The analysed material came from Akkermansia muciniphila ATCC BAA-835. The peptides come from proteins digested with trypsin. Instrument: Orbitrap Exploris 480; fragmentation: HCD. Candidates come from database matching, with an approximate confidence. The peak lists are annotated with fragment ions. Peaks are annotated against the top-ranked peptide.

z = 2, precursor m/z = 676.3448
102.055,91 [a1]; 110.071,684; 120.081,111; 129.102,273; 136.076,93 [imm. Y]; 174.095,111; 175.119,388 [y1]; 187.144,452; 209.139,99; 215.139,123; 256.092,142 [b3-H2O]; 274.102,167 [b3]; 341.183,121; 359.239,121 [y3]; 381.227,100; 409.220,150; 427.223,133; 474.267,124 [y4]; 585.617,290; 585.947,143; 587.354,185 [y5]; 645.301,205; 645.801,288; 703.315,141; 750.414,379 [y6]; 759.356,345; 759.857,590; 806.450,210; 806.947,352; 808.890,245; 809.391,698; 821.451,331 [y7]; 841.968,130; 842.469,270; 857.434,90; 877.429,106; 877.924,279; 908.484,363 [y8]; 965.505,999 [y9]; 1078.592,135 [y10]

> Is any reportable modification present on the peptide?
None to report.

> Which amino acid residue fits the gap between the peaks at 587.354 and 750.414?
Measured gap 163.060 versus residue mass 163.063: a match to tyrosine (Y).

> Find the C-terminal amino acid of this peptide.
Arginine, written R.

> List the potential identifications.
EGSLGSAYLDLAR
ID confidence: 99%

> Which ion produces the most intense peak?
m/z 965.505: y9, the last 9 residues (GSAYLDLAR), charge 1+.